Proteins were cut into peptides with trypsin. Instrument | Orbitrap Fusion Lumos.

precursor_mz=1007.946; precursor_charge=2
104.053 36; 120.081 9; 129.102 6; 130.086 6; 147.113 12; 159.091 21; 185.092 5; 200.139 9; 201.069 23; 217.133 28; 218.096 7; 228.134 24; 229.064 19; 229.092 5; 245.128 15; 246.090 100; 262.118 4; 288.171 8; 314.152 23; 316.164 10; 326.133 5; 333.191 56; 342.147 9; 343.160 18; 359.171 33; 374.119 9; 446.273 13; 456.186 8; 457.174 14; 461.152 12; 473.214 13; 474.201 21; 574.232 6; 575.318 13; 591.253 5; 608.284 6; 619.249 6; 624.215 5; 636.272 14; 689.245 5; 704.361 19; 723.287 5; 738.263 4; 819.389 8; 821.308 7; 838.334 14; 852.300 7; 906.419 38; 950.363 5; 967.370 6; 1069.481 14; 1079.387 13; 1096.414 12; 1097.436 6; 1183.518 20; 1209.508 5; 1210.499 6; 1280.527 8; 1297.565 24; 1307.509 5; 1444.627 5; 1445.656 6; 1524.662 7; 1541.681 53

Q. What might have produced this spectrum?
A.
  MNLDPFNNYSDEEIWK, very high, 99%

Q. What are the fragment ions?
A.
m/z 147.113: y1
m/z 333.191: y2
m/z 446.273: y3
m/z 575.318: y4
m/z 704.361: y5
m/z 819.389: y6
m/z 906.419: y7
m/z 1069.481: y8
m/z 1183.518: y9
m/z 1297.565: y10
m/z 1444.627: y11
m/z 1541.681: y12
m/z 246.090: b2
m/z 359.171: b3
m/z 474.201: b4
m/z 129.102: y1-H2O
m/z 130.086: y1-NH3
m/z 316.164: y2-NH3
m/z 1524.662: y12-NH3
m/z 229.064: b2-NH3
m/z 342.147: b3-NH3
m/z 456.186: b4-H2O
m/z 457.174: b4-NH3
m/z 218.096: a2
m/z 200.139: int. NL-CO
m/z 217.133: int. PF-CO
m/z 228.134: int. NL
m/z 229.092: int. NN
m/z 245.128: int. PF
m/z 262.118: int. FN
m/z 343.160: int. NLD
m/z 374.119: int. DEE
m/z 461.152: int. SDEE
m/z 473.214: int. PFNN
m/z 636.272: int. PFNNY
m/z 104.053: immonium M
m/z 120.081: immonium F
m/z 159.091: immonium W

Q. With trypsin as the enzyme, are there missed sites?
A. Missed sites: 0.

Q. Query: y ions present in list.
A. y1, y2, y3, y4, y5, y6, y7, y8, y9, y10, y11 and y12.